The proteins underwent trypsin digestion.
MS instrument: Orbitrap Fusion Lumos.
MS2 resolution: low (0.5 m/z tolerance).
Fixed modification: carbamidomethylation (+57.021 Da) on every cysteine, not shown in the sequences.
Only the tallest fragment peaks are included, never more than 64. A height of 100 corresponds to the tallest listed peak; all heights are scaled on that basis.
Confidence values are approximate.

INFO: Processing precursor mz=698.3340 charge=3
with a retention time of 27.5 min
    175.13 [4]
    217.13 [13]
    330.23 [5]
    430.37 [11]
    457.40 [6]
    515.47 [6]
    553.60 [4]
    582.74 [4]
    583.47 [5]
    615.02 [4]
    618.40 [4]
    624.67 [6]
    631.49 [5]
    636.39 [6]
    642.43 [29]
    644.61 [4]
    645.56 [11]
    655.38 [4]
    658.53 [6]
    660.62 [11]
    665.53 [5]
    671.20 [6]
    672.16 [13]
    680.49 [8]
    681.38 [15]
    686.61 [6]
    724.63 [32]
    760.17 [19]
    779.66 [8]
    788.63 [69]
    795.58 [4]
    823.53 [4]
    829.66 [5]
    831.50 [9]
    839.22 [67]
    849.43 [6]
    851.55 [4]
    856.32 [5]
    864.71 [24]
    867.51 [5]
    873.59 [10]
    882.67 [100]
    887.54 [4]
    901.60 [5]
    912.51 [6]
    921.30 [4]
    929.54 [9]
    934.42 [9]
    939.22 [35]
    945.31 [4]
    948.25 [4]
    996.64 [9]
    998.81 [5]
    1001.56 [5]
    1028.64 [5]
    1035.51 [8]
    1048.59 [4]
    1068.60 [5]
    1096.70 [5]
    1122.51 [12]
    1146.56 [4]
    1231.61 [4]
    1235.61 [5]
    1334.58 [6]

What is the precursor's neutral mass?
From (m/z − 1.00728) × 3 we get 2091.980 Da.

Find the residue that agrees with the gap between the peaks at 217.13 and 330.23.
For a gap of 113.10, the match is leucine or isoleucine (L/I), with residue mass 113.08.

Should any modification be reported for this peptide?
No, there is none to report.

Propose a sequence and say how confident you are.
1. TDLSTGAGAAYGDRDPDALAR [99%]

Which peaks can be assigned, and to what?
175.13 [y1+], 217.13 [b2+], 330.23 [b3+], 430.37 [y4+], 457.40 [y8++], 642.43 [y6+], 660.62 [y12++], 724.63 [y14++], 760.17 [y15++], 788.63 [y16++], 839.22 [y17++], 873.59 [y18-H2O++], 882.67 [y18++], 939.22 [y19++], 996.64 [y20++], 1028.64 [y9+], 1068.60 [y10-NH3+]